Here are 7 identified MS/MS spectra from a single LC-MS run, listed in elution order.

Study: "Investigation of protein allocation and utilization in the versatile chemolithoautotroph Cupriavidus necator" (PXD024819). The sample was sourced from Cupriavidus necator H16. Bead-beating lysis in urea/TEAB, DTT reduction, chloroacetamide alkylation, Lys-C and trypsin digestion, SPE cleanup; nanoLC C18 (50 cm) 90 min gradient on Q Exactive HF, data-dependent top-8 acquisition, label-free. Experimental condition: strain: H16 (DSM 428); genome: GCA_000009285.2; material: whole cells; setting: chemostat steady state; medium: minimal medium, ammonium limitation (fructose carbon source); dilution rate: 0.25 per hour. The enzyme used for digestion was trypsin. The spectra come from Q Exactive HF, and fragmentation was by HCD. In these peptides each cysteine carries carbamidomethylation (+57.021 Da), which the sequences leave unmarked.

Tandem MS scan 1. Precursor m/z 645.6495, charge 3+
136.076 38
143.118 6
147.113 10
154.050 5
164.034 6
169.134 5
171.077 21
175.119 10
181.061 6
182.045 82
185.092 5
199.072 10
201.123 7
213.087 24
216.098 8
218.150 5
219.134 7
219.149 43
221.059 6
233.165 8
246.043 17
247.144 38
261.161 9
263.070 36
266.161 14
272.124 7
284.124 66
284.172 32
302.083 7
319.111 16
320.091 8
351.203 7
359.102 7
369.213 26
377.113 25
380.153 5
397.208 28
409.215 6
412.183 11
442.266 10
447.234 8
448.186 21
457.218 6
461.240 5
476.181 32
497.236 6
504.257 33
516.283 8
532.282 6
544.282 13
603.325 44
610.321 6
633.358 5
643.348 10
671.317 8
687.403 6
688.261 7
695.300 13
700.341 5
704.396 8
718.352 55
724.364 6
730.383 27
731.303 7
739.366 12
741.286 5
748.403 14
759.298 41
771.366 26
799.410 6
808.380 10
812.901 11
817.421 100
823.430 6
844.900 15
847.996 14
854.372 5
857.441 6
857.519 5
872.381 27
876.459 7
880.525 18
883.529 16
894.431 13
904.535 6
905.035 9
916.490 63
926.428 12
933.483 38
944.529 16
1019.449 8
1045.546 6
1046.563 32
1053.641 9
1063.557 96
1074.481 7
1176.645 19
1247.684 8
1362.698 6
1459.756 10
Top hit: DM(ox)GGVPDAIFVVDVGYHK - high, 99%
Bonds covered: 16 of 17
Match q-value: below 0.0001
From protein: Small ribosomal subunit protein uS2 (rpsB, Q0KA16)
Ions assigned: imm(Y) 136.076 | y1 147.113 | int(PD-CO) 185.092 | b2-CH4SO 199.072 | int(PD) 213.087 | int(FV-CO) 219.149 | int(IF-CO) 233.165 | int(FV) 247.144 | int(IF) 261.161 | b2 263.070 | y2-H2O 266.161 | int(DVG) 272.124 | int(PDA) 284.124 | y2 284.172 | b3-H2O 302.083 | b3 320.091 | b4-H2O 359.102 | b4 377.113 | int(PDAI) 397.208 | y7^2 409.215 | b5-CH4SO 412.183 | y3 447.234 | a5 448.186 | int(VGYH) 457.218 | int(FVVD) 461.240 | b5 476.181 | y4 504.257 | y9^2 532.282 | y5 603.325 | int(PDAIFV) 643.348 | b7 688.261 | b8-CH4SO 695.300 | y6-H2O 700.341 | y6 718.352 | y13^2 730.383 | a8 731.303 | b8-H2O 741.286 | b8 759.298 | y7-H2O 799.410 | b9-CH4SO 808.380 | y7 817.421 | b9-H2O 854.372 | b9 872.381 | y8 916.490 | b10 1019.449 | y9-H2O 1045.546 | y9 1063.557 | y10 1176.645 | y11 1247.684 | y12 1362.698 | y13 1459.756

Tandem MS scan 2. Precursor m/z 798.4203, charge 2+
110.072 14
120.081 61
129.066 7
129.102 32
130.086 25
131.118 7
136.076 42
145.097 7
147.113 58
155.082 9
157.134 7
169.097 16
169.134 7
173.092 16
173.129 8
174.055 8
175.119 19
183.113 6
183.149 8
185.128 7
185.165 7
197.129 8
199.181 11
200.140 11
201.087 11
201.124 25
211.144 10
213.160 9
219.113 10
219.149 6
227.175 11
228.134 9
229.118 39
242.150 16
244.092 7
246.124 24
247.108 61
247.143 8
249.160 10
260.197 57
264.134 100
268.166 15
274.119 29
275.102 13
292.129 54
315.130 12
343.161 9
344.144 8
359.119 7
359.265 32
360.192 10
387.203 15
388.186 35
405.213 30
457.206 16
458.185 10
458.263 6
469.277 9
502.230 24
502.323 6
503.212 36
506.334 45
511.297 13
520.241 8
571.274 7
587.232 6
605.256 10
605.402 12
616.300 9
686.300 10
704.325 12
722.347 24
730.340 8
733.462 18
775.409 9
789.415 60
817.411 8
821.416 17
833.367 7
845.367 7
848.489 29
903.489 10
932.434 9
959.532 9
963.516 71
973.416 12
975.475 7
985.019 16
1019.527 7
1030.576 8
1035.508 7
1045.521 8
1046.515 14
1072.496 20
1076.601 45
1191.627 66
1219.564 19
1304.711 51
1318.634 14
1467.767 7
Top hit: QYLDLDDQVFVIK - high, 99%
Bonds covered: 12 of 12
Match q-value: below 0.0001
From protein: Phenylalanine--tRNA ligase beta subunit (pheT, Q0KBY8)
Ions assigned: imm(F) 120.081 | y1-H2O 129.102 | y1-NH3 130.086 | imm(Y) 136.076 | y1 147.113 | int(VI-CO) 185.165 | int(QV-CO) 200.140 | int(LD-CO) 201.124 | int(VI) 213.160 | int(VF-CO) 219.149 | int(QV) 228.134 | int(LD) 229.118 | int(DQ) 244.092 | int(VF) 247.143 | y2 260.197 | a2 264.134 | b2-H2O 274.119 | b2-NH3 275.102 | b2 292.129 | int(DQV) 343.161 | int(DLD) 344.144 | int(DDQ) 359.119 | y3 359.265 | b3-H2O 387.203 | b3-NH3 388.186 | b3 405.213 | int(DDQV) 458.185 | b4-H2O 502.230 | b4-NH3 503.212 | y4 506.334 | b4 520.241 | y5 605.402 | b5-NH3 616.300 | b6-H2O 730.340 | y6 733.462 | parent-H2O^2 789.415 | b7-H2O 845.367 | y7 848.489 | y8 963.516 | b9-H2O 1072.496 | y9 1076.601 | y10 1191.627 | b10-H2O 1219.564 | y11 1304.711 | b11-H2O 1318.634 | y12 1467.767

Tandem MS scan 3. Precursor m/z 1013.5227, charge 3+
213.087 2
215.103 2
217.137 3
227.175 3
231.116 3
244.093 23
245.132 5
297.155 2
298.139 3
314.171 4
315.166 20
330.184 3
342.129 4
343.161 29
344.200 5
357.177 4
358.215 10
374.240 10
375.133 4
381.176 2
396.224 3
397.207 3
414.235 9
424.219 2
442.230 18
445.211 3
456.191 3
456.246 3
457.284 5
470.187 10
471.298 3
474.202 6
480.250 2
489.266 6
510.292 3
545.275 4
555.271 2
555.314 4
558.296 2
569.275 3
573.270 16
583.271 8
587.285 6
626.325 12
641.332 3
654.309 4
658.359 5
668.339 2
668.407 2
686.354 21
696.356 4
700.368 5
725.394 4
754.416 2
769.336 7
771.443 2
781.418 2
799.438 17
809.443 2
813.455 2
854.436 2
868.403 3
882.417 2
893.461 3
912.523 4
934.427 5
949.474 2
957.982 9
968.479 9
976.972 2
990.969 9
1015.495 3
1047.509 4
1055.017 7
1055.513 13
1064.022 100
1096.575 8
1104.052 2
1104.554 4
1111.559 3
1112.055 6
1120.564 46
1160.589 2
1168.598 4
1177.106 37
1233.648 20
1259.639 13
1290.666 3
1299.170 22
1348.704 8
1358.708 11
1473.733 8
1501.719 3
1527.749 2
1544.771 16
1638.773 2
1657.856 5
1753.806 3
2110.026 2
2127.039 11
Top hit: GADVVMILLPDEQIADVYKNEVHDNIK - high, 99%
Bonds covered: 22 of 26
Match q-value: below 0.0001
From protein: Ketol-acid reductoisomerase (NADP(+)) (ilvC, Q0KCU2)
Ions assigned: int(PD) 213.087 | int(DV) 215.103 | int(MI-CO) 217.137 | int(IL) 227.175 | int(VM) 231.116 | b3 244.093 | int(MI) 245.132 | int(DVV) 314.171 | a4 315.166 | int(VVM) 330.184 | int(PDE) 342.129 | b4 343.161 | int(VMI) 344.200 | int(MIL) 358.215 | y3 374.240 | a5 414.235 | b5-H2O 424.219 | b5 442.230 | int(DVVM) 445.211 | int(VMIL) 457.284 | int(PDEQ) 470.187 | int(MILL) 471.298 | y4 489.266 | a6 545.275 | b6 573.270 | int(PDEQI) 583.271 | y5 626.325 | int(PDEQIA) 654.309 | a7 658.359 | b7-H2O 668.339 | b7 686.354 | y6 725.394 | a8 771.443 | b8 799.438 | y7 854.436 | y15^2 893.461 | b9 912.523 | y16-NH3^2 949.474 | y16^2 957.982 | y8 968.479 | y17^2 1015.495 | y18-H2O^2 1055.017 | y18-NH3^2 1055.513 | y18^2 1064.022 | y9 1096.575 | y19-H2O^2 1111.559 | y19-NH3^2 1112.055 | y19^2 1120.564 | y20-NH3^2 1168.598 | y20^2 1177.106 | y21^2 1233.648 | y10 1259.639 | y22-NH3^2 1290.666 | y22^2 1299.170 | y23^2 1348.704 | y11 1358.708 | y12 1473.733 | y13-NH3 1527.749 | y13 1544.771 | y14 1657.856 | y18-NH3 2110.026 | y18 2127.039

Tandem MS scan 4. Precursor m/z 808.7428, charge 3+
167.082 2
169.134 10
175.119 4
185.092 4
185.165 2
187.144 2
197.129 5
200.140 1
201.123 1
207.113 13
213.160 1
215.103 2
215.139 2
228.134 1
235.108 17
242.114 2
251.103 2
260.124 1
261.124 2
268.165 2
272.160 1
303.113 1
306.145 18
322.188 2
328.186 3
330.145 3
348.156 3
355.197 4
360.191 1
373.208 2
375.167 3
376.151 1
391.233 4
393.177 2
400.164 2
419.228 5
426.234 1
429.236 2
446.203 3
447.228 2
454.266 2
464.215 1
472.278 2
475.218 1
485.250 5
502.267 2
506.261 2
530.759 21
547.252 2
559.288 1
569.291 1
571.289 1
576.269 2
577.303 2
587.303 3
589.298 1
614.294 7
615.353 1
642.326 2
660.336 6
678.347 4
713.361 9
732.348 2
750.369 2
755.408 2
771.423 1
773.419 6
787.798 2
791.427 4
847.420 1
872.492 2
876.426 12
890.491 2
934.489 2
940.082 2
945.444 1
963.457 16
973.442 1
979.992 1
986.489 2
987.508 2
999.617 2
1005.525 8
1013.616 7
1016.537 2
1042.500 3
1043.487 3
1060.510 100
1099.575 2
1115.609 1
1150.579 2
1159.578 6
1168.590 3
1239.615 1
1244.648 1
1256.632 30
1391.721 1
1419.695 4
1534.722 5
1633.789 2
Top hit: AYAISATLVDYPVPSYVEYFR - high, 99%
Bonds covered: 19 of 20
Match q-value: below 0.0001
From protein: Lytic transglycosylase domain-containing protein (H16_A0250, Q0KF19)
Ions assigned: int(PS-H2O) 167.082 | int(PV-CO) 169.134 | y1 175.119 | int(PS) 185.092 | int(LV-CO) 185.165 | int(TL-CO) 187.144 | int(PV) 197.129 | int(IS) 201.123 | a2 207.113 | int(LV) 213.160 | int(VD) 215.103 | int(TL) 215.139 | b2 235.108 | int(SAT-H2O) 242.114 | int(SY) 251.103 | int(SAT) 260.124 | int(YP) 261.124 | int(AIS) 272.160 | b3 306.145 | y2 322.188 | int(LVD) 328.186 | int(PSY-H2O) 330.145 | int(PSY) 348.156 | int(YPV) 360.191 | int(ISAT) 373.208 | int(DYP) 376.151 | a4 391.233 | b4 419.228 | int(TLVD) 429.236 | int(VDYP) 475.218 | y3 485.250 | b5 506.261 | y8^2 530.759 | b6-H2O 559.288 | y9-H2O^2 571.289 | int(PSYVE) 576.269 | b6 577.303 | y4 614.294 | b7-H2O 660.336 | b7 678.347 | y5 713.361 | b8-H2O 773.419 | b8 791.427 | b9-H2O 872.492 | y6 876.426 | b9 890.491 | y7-H2O 945.444 | y7 963.457 | b10-H2O 987.508 | b10 1005.525 | y8-H2O 1042.500 | y8-NH3 1043.487 | y8 1060.510 | b11-H2O 1150.579 | y9 1159.578 | b11 1168.590 | y10-NH3 1239.615 | y10 1256.632 | y11 1419.695 | y12 1534.722 | y13 1633.789

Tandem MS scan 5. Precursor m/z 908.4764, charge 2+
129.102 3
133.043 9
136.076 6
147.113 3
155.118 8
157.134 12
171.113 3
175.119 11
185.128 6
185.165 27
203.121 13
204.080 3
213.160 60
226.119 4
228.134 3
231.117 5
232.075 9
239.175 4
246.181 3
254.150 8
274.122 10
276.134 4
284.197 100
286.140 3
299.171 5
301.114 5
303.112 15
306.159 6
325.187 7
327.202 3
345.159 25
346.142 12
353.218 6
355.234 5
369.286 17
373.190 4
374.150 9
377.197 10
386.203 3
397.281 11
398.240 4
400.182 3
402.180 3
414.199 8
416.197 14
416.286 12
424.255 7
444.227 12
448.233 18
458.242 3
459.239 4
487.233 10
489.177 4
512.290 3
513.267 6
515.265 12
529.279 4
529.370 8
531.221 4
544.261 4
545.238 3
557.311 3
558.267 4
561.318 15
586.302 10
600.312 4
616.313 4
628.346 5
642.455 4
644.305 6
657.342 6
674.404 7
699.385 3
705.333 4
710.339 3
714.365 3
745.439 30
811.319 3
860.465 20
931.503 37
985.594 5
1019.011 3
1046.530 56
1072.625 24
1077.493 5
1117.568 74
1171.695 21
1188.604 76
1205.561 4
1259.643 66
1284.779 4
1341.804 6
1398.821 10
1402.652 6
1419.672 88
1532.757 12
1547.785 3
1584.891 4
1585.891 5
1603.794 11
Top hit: LVAICAAADADALLAAMR - high, 99%
Bonds covered: 16 of 17
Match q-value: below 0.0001
From protein: Carbamoyl dehydratase HypE (hypE, P31905)
Ions assigned: imm(C(cam)) 133.043 | int(AI-CO) 157.134 | int(VA) 171.113 | y1 175.119 | int(AI) 185.128 | a2 185.165 | int(CA-CO) 204.080 | b2 213.160 | int(CA) 232.075 | int(IC) 274.122 | b3 284.197 | int(CAA) 303.112 | y2 306.159 | int(AIC) 345.159 | a4 369.286 | int(CAAA) 374.150 | y3 377.197 | b4 397.281 | int(AICA) 416.197 | int(VAIC) 444.227 | y4 448.233 | b5 557.311 | y5 561.318 | b6 628.346 | y6 674.404 | b7 699.385 | y14^2 710.339 | y7 745.439 | y8 860.465 | y9 931.503 | y10 1046.530 | y11 1117.568 | y12 1188.604 | y13 1259.643 | y14-NH3 1402.652 | y14 1419.672 | y15 1532.757 | y16 1603.794

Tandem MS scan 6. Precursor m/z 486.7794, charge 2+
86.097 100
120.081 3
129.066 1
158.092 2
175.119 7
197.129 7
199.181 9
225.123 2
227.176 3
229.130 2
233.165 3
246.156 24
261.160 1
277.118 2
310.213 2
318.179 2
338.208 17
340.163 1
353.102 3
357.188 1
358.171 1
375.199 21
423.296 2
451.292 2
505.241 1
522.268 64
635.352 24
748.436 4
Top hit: (pyro)-QILLFEAR - high, 99%
Bonds covered: 6 of 7
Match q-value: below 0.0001
From protein: Transcription termination/antitermination protein NusA (nusA, Q0K9B8)
Ions assigned: imm(L/I) 86.097 | imm(F) 120.081 | y1-NH3 158.092 | y1 175.119 | a2 197.129 | int(IL-CO) 199.181 | b2 225.123 | int(IL) 227.176 | y2-NH3 229.130 | int(LF-CO) 233.165 | y2 246.156 | int(LF) 261.160 | int(FE) 277.118 | a3 310.213 | y5^2 318.179 | b3 338.208 | y3-H2O 357.188 | y3-NH3 358.171 | y3 375.199 | a4 423.296 | b4 451.292 | y4-NH3 505.241 | y4 522.268 | y5 635.352 | y6 748.436

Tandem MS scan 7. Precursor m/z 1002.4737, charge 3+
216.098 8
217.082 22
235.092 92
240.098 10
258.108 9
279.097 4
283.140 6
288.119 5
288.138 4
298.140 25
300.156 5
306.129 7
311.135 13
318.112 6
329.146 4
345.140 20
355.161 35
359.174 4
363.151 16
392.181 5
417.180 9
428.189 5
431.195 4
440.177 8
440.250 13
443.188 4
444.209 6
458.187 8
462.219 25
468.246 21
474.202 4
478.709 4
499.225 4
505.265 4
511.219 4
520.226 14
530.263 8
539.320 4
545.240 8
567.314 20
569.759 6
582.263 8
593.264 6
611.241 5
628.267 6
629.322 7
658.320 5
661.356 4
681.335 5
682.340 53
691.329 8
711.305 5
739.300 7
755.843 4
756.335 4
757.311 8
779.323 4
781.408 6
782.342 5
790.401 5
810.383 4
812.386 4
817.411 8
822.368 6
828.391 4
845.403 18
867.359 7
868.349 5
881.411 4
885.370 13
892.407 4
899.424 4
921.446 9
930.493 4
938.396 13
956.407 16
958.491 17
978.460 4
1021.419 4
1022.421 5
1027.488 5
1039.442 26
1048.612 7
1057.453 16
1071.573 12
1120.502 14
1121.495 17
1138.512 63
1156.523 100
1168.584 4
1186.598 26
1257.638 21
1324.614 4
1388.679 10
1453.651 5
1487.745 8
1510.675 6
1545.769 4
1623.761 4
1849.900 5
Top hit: EQAEGGGQQATVPAEGLVDYLIDAMVGASE - high, 99%
Bonds covered: 19 of 29
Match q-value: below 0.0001
From protein: Histidine--tRNA ligase (hisS, Q0K963)
Ions assigned: int(GAS) 216.098 | y2-H2O 217.082 | y2 235.092 | b2-H2O 240.098 | b2 258.108 | int(DY) 279.097 | y3-H2O 288.119 | int(MVG) 288.138 | int(PAE) 298.140 | int(EGL) 300.156 | y3 306.129 | b3-H2O 311.135 | int(DAM) 318.112 | b3 329.146 | y4-H2O 345.140 | int(PAEG) 355.161 | int(AMVG) 359.174 | y4 363.151 | int(DYL) 392.181 | int(DAMV) 417.180 | int(IDAM) 431.195 | b4-H2O 440.177 | y5-H2O 444.209 | b4 458.187 | y5 462.219 | int(PAEGL) 468.246 | int(DYLI) 505.265 | int(PAEGLV) 567.314 | y6 593.264 | b7-H2O 611.241 | b8-H2O 739.300 | b8 757.311 | y8 779.323 | b9-H2O 867.359 | b9-NH3 868.349 | b9 885.370 | y9 892.407 | b10-H2O 938.396 | b10 956.407 | b11-H2O 1039.442 | b11 1057.453 | b12-H2O 1138.512 | b12 1156.523 | b14 1324.614 | b15 1453.651 | b16 1510.675 | b17 1623.761 | y18 1849.900